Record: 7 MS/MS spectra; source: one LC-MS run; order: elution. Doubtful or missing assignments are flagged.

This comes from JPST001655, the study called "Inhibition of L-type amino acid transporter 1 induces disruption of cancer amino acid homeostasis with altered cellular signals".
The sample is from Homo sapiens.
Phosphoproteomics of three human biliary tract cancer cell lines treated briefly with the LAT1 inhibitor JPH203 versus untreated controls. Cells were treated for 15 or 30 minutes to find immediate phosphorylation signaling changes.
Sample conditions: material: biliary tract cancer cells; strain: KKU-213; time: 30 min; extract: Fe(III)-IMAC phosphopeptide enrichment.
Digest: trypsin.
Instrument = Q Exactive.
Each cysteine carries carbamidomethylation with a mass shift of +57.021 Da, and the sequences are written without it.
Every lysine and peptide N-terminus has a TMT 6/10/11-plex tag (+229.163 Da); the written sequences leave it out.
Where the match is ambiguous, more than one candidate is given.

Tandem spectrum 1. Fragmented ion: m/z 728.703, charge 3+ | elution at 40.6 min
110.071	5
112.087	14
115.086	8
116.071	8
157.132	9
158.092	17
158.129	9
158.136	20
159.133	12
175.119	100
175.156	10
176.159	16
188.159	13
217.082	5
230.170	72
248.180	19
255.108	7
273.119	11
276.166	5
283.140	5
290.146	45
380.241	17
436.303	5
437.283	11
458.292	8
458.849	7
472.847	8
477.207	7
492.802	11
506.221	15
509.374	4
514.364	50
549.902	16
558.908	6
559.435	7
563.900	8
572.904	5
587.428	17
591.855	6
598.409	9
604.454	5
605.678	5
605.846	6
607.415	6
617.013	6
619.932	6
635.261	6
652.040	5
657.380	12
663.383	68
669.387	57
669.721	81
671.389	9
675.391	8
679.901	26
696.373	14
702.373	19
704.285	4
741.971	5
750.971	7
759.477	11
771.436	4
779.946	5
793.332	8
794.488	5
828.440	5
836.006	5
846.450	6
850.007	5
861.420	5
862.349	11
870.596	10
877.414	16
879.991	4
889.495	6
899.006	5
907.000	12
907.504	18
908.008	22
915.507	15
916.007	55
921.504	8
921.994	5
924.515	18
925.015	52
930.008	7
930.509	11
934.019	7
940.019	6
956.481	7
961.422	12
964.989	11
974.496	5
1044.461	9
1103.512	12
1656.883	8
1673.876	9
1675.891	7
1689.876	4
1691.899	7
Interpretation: KKT(+79.97)VSAS(+79.97)ESEDR, more likely than not, 75%; else KKT(+79.97)VS(+79.97)ASESEDR, less likely, 20%
The peaks do not settle the modification site.
Observed mass: 2183.087 Da
Marked peaks (first sequence): y(1) = 175.119 | y(2) = 290.146 | y(4) = 506.221 | y(5) = 635.261 | b(1) = 587.428 | b(2)++ = 472.847 | y(1)-NH3 = 158.092 | y(2)-NH3 = 273.119 | y(6)-H3PO4 = 704.285 | y(8)-H3PO4 = 862.349 | y(9)-H3PO4 = 961.422 | b(3)-H3PO4++ = 514.364 | b(4)-H3PO4++ = 563.900 | b(5)-H3PO4++ = 607.415 | a(1) = 559.435 | immonium R-NH3 = 112.087 | tag ion = 230.170

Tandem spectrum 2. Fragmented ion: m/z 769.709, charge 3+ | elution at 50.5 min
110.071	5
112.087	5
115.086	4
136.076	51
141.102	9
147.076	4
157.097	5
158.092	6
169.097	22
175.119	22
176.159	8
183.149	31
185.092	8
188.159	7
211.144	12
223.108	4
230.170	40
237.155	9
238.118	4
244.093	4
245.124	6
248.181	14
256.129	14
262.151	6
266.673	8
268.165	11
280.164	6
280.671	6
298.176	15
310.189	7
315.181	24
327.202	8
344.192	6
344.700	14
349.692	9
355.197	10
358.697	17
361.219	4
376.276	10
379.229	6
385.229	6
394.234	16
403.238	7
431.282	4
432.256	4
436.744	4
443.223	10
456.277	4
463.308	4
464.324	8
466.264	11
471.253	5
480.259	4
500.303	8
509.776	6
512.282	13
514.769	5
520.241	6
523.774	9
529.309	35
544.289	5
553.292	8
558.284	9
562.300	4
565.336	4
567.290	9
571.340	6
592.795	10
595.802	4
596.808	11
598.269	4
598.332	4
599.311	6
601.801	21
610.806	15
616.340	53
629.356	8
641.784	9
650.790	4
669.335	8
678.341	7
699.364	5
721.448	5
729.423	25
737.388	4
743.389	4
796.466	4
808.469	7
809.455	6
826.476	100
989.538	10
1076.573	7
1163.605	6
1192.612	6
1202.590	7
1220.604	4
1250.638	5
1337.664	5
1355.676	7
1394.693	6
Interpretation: SRSS(+79.97)SVGSSSSYPISPAVSR, highly likely, 90%; else SRS(+79.97)SSVGSSSSYPISPAVSR, less likely, 5%
The peaks do not settle the modification site.
Formula: C90[13C]4H157N27[15N]O37P
Intensity explained: 69%
Observed mass: 2306.105 Da
Order taken from the database: S1-R2, S4-V6
Marked peaks (first sequence): y(1) = 175.119 | y(2) = 262.151 | y(3) = 361.219 | y(4) = 432.256 | y(5) = 529.309 | y(6) = 616.340 | y(7) = 729.423 | y(8) = 826.476 | y(9) = 989.538 | y(10) = 1076.573 | y(11) = 1163.605 | y(12) = 1250.638 | y(13) = 1337.664 | y(13)++ = 669.335 | y(14) = 1394.693 | b(2)++ = 237.155 | b(3)++ = 280.671 | y(1)-NH3 = 158.092 | y(2)-NH3 = 245.124 | y(3)-NH3 = 344.192 | y(5)-NH3 = 512.282 | y(6)-H2O = 598.332 | y(6)-NH3 = 599.311 | y(8)-H2O = 808.469 | y(8)-NH3 = 809.455 | b(2)-NH3 = 456.277 | b(4)-H3PO4 = 629.356 | b(4)-H3PO4++ = 315.181 | b(5)-H3PO4++ = 358.697 | b(7)-H3PO4++ = 436.744 | b(8)-H3PO4++ = 480.259 | b(8)-H2O++ = 520.241 | b(9)-H3PO4++ = 523.774 | b(10)-H3PO4++ = 567.290 | b(11)-H3PO4 = 1220.604 | b(11)-H3PO4++ = 610.806 | b(11)-H2O++ = 650.790 | int PA-CO = 141.102 | int VG = 157.097 | int PA = 169.097 | int PI-CO = 183.149 | int SP = 185.092 | int PI = 211.144 | int SPA-H2O = 238.118 | int SPA = 256.129 | int PAV = 268.165 | int PIS-H2O = 280.164 | int PIS = 298.176 | int SPAV = 355.197 | int PISPA = 466.264 | int PISPAV = 565.336 | immonium R-NH3 = 112.087 | immonium Y = 136.076 | tag ion = 230.170

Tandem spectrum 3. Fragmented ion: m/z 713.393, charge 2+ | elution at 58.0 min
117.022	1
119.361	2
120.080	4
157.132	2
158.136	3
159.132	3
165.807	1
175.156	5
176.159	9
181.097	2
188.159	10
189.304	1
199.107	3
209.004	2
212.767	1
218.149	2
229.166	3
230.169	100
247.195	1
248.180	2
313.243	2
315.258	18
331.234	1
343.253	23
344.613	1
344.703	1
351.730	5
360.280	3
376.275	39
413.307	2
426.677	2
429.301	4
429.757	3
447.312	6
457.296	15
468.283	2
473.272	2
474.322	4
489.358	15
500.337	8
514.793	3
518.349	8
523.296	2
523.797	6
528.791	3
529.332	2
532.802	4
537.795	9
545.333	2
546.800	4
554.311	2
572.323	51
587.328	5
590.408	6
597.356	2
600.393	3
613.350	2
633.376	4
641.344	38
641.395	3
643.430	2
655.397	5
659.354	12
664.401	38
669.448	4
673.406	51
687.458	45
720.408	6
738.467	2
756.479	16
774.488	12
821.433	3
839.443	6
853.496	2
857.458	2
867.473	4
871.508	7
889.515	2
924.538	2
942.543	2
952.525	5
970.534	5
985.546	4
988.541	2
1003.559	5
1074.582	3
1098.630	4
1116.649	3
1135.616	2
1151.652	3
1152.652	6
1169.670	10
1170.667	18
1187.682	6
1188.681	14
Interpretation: LNDS(+79.97)PTLK, almost certain, 99%
Formula: C54[13C]8H107N12[15N]2O21P
Intensity explained: 56%
Observed mass: 1424.771 Da
Order taken from the database: none
Marked peaks: y(1) = 376.275 | y(2) = 489.358 | y(3) = 590.408 | y(4) = 687.458 | b(1) = 343.253 | b(2) = 457.296 | b(3) = 572.323 | y(4)-H2O = 669.448 | y(5)-H3PO4 = 756.479 | y(6)-H3PO4 = 871.508 | y(7)-H3PO4 = 985.546 | b(3)-H2O = 554.311 | b(4)-H3PO4 = 641.344 | b(6)-H3PO4 = 839.443 | b(7)-H3PO4 = 952.525 | a(1) = 315.258 | a(2) = 429.301 | p-H3PO4++ = 664.401 | int PT-H2O = 181.097 | int PT = 199.107 | tag ion = 230.169

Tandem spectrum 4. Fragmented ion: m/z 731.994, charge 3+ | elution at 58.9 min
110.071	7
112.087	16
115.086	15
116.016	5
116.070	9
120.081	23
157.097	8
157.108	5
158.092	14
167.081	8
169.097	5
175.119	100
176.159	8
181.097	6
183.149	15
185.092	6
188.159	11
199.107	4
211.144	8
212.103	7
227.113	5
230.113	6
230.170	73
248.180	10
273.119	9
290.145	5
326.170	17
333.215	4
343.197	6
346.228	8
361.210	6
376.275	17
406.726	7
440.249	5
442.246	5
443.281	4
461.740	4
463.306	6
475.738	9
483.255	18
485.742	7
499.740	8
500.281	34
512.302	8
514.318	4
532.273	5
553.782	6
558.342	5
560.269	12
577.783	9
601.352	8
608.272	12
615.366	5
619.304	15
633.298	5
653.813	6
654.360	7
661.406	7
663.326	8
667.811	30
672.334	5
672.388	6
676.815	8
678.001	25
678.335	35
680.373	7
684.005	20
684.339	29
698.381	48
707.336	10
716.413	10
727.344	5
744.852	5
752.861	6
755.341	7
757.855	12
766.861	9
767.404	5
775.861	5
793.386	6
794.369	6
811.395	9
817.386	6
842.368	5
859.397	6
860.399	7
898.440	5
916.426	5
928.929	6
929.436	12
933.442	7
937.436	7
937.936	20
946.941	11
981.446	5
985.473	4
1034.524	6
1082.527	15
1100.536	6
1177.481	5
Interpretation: MSCFSRPSM(+15.99)S(+79.97)PTPLDR, highly likely, 95%
Formula: C85[13C]4H146N24[15N]O31PS3
Intensity explained: 38%
Observed mass: 2192.960 Da
Order taken from the database: S2-C3, P7-S10, P11-T12, P13-L14
Marked peaks: y(1) = 175.119 | y(2) = 290.145 | y(4) = 500.281 | y(6) = 698.381 | b(1) = 361.210 | b(3) = 608.272 | b(4) = 755.341 | b(5) = 842.368 | b(6)++ = 499.740 | y(1)-H2O = 157.108 | y(1)-NH3 = 158.092 | y(2)-NH3 = 273.119 | y(4)-NH3 = 483.255 | y(6)-H2O = 680.373 | y(7)-H3PO4 = 767.404 | b(6)-NH3 = 981.446 | a(1) = 333.215 | a(4) = 727.344 | int PLD = 326.170 | immonium R-NH3 = 112.087 | immonium F = 120.081 | tag ion = 230.170

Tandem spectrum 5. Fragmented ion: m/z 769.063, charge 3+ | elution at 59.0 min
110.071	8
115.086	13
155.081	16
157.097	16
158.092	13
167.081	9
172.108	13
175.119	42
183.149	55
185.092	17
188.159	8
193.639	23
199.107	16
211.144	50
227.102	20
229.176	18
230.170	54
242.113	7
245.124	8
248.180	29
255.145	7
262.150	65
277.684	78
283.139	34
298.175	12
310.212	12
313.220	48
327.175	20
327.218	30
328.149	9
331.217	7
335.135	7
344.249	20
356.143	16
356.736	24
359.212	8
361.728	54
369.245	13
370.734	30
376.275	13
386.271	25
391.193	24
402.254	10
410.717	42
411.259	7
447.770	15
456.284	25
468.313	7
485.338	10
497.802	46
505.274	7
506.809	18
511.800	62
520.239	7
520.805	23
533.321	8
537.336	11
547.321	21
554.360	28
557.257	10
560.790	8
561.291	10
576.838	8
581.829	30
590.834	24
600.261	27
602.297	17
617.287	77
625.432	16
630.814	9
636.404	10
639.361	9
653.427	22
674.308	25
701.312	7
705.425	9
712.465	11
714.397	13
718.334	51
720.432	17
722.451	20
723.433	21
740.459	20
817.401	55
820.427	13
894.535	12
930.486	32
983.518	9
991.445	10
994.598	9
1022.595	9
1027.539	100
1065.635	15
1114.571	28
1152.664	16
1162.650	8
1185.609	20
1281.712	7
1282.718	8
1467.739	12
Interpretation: RVS(+79.97)VSPGQASPLVTPEESR, almost certain, 99%
Formula: C92[13C]4H163N27[15N]O35P
Intensity explained: 66%
Observed mass: 2304.167 Da
Order taken from the database: S3-S5, P6-Q8
Marked peaks: y(1) = 175.119 | y(2) = 262.150 | y(3) = 391.193 | y(4) = 520.239 | y(5) = 617.287 | y(6) = 718.334 | y(7) = 817.401 | y(8) = 930.486 | y(9) = 1027.539 | y(10) = 1114.571 | y(11) = 1185.609 | y(14) = 1467.739 | b(1) = 386.271 | b(1)++ = 193.639 | b(2) = 485.338 | b(8)++ = 560.790 | y(1)-NH3 = 158.092 | y(2)-NH3 = 245.124 | y(5)-NH3 = 600.261 | y(6)-NH3 = 701.312 | b(2)-NH3 = 468.313 | b(3)-H3PO4 = 554.360 | b(3)-H3PO4++ = 277.684 | b(4)-H3PO4 = 653.427 | b(4)-H3PO4++ = 327.218 | b(5)-H3PO4 = 740.459 | b(5)-H2O = 820.427 | b(5)-H3PO4++ = 370.734 | b(5)-H2O++ = 410.717 | b(7)-H3PO4 = 894.535 | b(7)-H3PO4++ = 447.770 | b(8)-H3PO4 = 1022.595 | b(8)-H3PO4++ = 511.800 | b(9)-H3PO4++ = 547.321 | b(10)-H3PO4++ = 590.834 | b(10)-H2O++ = 630.814 | b(11)-H3PO4++ = 639.361 | int PG = 155.081 | int SP-CO = 157.097 | int SP-H2O = 167.081 | int PL-CO = 183.149 | int SP = 185.092 | int TP = 199.107 | int PL = 211.144 | int PE = 227.102 | int SPG = 242.113 | int PGQ = 283.139 | int SPL = 298.175 | int PLV = 310.212 | int TPE = 328.149 | int PEE = 356.143 | int PLVT = 411.259 | tag ion = 230.170 | b(8)++ 13C = 561.291

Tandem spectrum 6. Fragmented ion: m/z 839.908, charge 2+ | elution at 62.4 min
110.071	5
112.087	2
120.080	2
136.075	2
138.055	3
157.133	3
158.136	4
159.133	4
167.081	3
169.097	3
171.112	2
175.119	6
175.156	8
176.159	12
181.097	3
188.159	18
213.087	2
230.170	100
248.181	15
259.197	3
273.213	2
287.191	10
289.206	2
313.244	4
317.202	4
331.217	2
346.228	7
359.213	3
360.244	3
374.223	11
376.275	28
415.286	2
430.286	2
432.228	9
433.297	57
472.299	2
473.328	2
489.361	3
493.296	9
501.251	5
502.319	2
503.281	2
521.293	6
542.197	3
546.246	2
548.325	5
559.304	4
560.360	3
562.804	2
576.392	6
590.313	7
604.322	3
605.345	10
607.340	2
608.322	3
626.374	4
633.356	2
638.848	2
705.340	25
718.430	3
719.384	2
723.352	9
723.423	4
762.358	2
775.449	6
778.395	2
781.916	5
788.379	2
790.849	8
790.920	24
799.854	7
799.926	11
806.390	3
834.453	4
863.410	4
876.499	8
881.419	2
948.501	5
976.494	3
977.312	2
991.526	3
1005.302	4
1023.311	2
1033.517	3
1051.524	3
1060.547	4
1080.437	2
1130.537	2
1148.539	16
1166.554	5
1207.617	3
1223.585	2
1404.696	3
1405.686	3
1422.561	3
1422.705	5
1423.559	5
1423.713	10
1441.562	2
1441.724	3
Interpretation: GSFS(+79.97)DTGLGDGK, highly likely, 85%; else GSFSDT(+79.97)GLGDGK, less likely, 15%
The peaks do not settle the modification site.
Formula: C63[13C]8H114N15[15N]2O27P
Intensity explained: 56%
Observed mass: 1677.801 Da
Order taken from the database: none
Marked peaks (first sequence): y(1) = 376.275 | y(2) = 433.297 | y(3) = 548.325 | y(4) = 605.345 | y(5) = 718.430 | y(6) = 775.449 | y(7) = 876.499 | y(8) = 991.526 | b(1) = 287.191 | b(2) = 374.223 | b(3) = 521.293 | y(2)-H2O = 415.286 | y(9)-H3PO4 = 1060.547 | y(10)-H3PO4 = 1207.617 | b(3)-H2O = 503.281 | b(4)-H3PO4 = 590.313 | b(5)-H3PO4 = 705.340 | b(6)-H3PO4 = 806.390 | b(7)-H3PO4 = 863.410 | b(8)-H3PO4 = 976.494 | b(9)-H3PO4 = 1033.517 | b(10)-H3PO4 = 1148.539 | a(1) = 259.197 | a(2) = 346.228 | a(3) = 493.296 | p-H3PO4++ = 790.920 | int GL = 171.112 | immonium F = 120.080 | tag ion = 230.170

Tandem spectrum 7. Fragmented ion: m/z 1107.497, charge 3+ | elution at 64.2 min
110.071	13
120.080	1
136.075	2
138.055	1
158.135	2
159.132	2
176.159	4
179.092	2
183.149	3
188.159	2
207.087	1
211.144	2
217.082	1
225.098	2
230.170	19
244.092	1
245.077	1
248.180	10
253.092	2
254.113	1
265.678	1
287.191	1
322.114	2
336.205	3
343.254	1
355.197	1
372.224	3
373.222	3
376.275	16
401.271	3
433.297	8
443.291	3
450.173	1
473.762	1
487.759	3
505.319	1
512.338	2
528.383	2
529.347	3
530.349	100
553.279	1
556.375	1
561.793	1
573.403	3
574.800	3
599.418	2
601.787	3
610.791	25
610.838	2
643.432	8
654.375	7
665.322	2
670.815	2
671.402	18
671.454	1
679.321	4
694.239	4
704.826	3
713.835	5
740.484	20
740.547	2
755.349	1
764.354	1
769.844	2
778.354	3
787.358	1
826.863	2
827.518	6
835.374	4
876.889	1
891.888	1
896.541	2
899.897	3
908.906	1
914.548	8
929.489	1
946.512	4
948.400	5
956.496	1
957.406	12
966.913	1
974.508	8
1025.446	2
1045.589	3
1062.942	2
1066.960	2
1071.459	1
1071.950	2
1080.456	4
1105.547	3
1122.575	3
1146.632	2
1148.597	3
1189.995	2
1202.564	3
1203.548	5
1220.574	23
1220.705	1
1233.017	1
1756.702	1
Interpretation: GRLDSSEMDHS(+79.97)ENEDYTMSSPLPGK, almost certain, 99%
Formula: C129[13C]8H217N34[15N]2O53PS2
Intensity explained: 76%
Observed mass: 3319.469 Da
Order taken from the database: S5-E7, S11-Y16
Marked peaks: y(1) = 376.275 | y(2) = 433.297 | y(3) = 530.349 | y(3)++ = 265.678 | y(4) = 643.432 | y(5) = 740.484 | y(6) = 827.518 | y(7) = 914.548 | y(8) = 1045.589 | y(9) = 1146.632 | b(1) = 287.191 | b(2) = 443.291 | b(3) = 556.375 | b(4) = 671.402 | b(4)++ = 336.205 | b(7) = 974.508 | b(7)++ = 487.759 | b(8) = 1105.547 | b(8)++ = 553.279 | b(9) = 1220.574 | b(9)++ = 610.791 | b(10)++ = 679.321 | y(3)-H2O = 512.338 | y(7)-H2O = 896.541 | b(4)-NH3 = 654.375 | b(7)-H2O = 956.496 | b(9)-H2O = 1202.564 | b(9)-NH3 = 1203.548 | b(9)-H2O++ = 601.787 | b(11)-H3PO4++ = 713.835 | b(12)-H3PO4++ = 778.354 | b(13)-H3PO4++ = 835.374 | b(14)-H3PO4++ = 899.897 | b(15)-H3PO4++ = 957.406 | a(3) = 528.383 | a(7) = 946.512 | int PL-CO = 183.149 | int PL = 211.144 | int SE = 217.082 | int DH-CO = 225.098 | int EN = 244.092 | int ED = 245.077 | int DH = 253.092 | immonium H = 110.071 | immonium Y = 136.075 | tag ion = 230.170